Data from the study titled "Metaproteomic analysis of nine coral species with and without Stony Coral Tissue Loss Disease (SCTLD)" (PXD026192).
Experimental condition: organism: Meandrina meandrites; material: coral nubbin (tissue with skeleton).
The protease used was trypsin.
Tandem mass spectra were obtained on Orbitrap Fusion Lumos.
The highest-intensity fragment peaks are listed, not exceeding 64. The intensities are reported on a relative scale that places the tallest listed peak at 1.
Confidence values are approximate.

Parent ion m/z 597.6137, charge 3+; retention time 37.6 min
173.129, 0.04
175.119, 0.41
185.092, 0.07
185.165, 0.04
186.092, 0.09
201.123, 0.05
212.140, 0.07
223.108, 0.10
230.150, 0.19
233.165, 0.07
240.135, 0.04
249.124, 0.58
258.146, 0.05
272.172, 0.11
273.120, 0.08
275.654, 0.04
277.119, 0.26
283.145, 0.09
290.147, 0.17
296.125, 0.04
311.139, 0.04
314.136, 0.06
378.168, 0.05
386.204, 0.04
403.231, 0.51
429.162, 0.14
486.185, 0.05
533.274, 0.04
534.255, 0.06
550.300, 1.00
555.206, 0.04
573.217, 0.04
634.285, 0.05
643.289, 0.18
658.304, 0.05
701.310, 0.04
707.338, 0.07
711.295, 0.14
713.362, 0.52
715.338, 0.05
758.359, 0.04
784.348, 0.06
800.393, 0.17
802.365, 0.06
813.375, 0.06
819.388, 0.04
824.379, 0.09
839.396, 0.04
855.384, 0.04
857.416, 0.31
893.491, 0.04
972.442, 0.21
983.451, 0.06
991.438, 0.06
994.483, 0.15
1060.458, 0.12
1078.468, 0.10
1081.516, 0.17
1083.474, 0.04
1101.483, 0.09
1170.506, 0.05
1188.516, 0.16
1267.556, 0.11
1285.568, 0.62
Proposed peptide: unassigned
Precursor neutral mass: 1789.819 Da